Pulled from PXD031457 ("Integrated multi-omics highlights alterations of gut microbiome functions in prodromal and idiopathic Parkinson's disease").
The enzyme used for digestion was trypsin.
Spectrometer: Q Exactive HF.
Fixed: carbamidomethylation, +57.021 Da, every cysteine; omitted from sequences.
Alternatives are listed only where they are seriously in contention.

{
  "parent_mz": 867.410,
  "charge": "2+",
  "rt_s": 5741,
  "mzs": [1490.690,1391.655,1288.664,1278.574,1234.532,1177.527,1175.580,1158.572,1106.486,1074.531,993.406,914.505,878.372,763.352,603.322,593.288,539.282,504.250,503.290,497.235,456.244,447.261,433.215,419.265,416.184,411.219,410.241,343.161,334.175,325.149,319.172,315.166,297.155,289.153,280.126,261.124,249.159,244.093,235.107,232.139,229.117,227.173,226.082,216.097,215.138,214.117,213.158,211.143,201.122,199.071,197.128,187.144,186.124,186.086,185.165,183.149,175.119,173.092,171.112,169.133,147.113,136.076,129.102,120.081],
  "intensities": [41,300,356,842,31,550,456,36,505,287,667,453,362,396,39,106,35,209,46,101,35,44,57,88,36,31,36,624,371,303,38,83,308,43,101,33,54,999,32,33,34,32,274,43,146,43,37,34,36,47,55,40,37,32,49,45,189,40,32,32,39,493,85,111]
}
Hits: {"ENVITAIDDCVANSGR": "99%"}
Calculated monoisotopic mass: 1732.8050 Da
Explained intensity: 64%
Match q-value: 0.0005
Precursor neutral mass: 1732.805 Da
Peak assignments:
  244.093 b2
  1278.574 y12
  993.406 y9
  343.161 b3
  1177.527 y11
  1106.486 y10
  763.352 y7
  878.372 y8
  325.149 b3-H2O
  1391.655 y13
  226.082 b2-H2O
  504.250 y5
  175.119 y1
  215.138 IT internal
  315.166 a3
  433.215 y4
  197.128 IT-H2O internal
  185.165 VI-CO internal
  214.117 NV internal
  216.097 a2
  187.144 IT-CO internal
  173.092 TA internal
  603.322 y6
  319.172 y3
  213.158 VI internal
  186.124 NV-CO internal
  201.122 ID-CO internal
  416.184 y4-NH3
  456.244 b4
  539.282 b5-H2O
  229.117 ID internal
  232.139 y2
  186.086 AN internal
Probable second peptide in the scan: LGYILTCPSNLGTGLR (2+), giving b2 171.112, b3 334.175, b4 447.261, y5 503.290, y9 914.505, y10 1074.531, y11 1175.580, y12 1288.664